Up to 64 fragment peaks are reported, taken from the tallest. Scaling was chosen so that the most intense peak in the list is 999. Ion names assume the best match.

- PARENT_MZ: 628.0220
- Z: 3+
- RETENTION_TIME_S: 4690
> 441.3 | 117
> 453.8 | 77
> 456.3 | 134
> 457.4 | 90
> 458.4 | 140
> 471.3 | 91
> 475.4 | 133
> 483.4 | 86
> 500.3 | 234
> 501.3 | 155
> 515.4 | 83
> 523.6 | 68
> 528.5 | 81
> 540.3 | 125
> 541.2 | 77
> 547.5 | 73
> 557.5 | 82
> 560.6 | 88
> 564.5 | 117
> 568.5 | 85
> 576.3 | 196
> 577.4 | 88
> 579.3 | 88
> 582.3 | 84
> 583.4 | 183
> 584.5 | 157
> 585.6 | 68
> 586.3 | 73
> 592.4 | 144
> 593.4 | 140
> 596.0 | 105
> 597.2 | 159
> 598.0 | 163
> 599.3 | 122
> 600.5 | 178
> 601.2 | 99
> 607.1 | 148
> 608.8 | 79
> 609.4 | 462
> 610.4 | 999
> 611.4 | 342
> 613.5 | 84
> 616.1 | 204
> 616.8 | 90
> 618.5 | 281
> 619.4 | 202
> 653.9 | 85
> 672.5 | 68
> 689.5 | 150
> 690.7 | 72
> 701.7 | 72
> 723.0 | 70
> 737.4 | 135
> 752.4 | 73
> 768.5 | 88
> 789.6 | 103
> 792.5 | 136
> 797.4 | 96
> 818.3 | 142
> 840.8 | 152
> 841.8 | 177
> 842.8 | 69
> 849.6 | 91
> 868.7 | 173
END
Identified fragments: 475.4: y4+; 576.3: y5+; 689.5: y6+; 792.5: y14++; 849.6: y15++; 737.4: b7+; 653.9: b12++; 868.7: b16++; 752.4: b14-H2O++; 577.4: y5+ 13C; 690.7: y6+ 13C
Possible peptides: {"LANPDIIVEEVLTNLTK": "90%"}
Modified residues: none | Calculated mass: 1881.0459 Da | Bonds covered: 7 of 16 | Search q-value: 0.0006 | Source protein: Coenzyme A biosynthesis bifunctional protein CoaBC (coaBC, Q182S7) | Position in protein: 165-181 | Species: Clostridioides difficile | Order not shown by the fragments: L1-A2, P4-I7, V8-V11, N14-T16

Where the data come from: The sample under study is from Clostridioides difficile 050-P50-2011. Experimental condition: material: cells (cytoplasmic proteome); genotype: wild type; treatment: low iron; dose: 0.2 µM iron; time: exponential growth phase; medium: Clostridium difficile minimal medium (CDMM). The proteins had been digested by trypsin. The peptide ions were fragmented by CID; the mass spectrometer was LTQ Orbitrap Elite. Fragment masses are of low resolution, good to about 0.5 m/z.